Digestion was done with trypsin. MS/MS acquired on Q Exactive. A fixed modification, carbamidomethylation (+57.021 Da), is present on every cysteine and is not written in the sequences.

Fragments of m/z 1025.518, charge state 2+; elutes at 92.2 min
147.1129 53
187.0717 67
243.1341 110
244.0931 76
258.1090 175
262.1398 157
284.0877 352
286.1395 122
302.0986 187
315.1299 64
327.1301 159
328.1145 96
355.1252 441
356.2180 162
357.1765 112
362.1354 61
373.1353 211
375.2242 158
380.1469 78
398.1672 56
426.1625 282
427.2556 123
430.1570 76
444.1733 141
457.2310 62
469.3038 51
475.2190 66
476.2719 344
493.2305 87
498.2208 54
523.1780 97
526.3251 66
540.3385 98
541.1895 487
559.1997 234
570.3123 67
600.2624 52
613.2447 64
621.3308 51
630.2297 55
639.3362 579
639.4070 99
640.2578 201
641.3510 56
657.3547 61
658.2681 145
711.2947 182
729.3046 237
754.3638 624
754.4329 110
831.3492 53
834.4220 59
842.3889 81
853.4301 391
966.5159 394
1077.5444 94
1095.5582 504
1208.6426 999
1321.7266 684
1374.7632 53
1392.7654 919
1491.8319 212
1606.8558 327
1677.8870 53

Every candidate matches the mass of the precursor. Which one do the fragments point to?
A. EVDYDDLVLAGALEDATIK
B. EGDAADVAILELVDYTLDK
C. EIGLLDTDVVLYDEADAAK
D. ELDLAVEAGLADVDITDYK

Answer: B
Matches among the b and y ions: 1 for A, 23 for B, 4 for C and 6 for D.

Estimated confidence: 0.99
Assigned peaks:
mz,ion
147.1129,y1
187.0717,b2
243.1341,int. LE
244.0931,int. GDA
258.1090,int. DAA
262.1398,y2
284.0877,b3-H2O
286.1395,int. ADV
302.0986,b3
315.1299,int. GDAA
355.1252,b4-H2O
356.2180,int. ILE
357.1765,int. AADV
362.1354,int. DYT-H2O
373.1353,b4
375.2242,y3
380.1469,int. DYT
426.1625,b5-H2O
427.2556,int. AILE
444.1733,b5
457.2310,int. ELVD
469.3038,int. ILEL
476.2719,y4
493.2305,int. DYTL
541.1895,b6-H2O
559.1997,b6
621.3308,y5-H2O
639.3362,y5
640.2578,b7-H2O
658.2681,b7
711.2947,b8-H2O
729.3046,b8
754.3638,y6
842.3889,b9
853.4301,y7
966.5159,y8
1077.5444,y9-H2O
1095.5582,y9
1208.6426,y10
1321.7266,y11
1374.7632,y12-H2O
1392.7654,y12
1491.8319,y13
1606.8558,y14
1677.8870,y15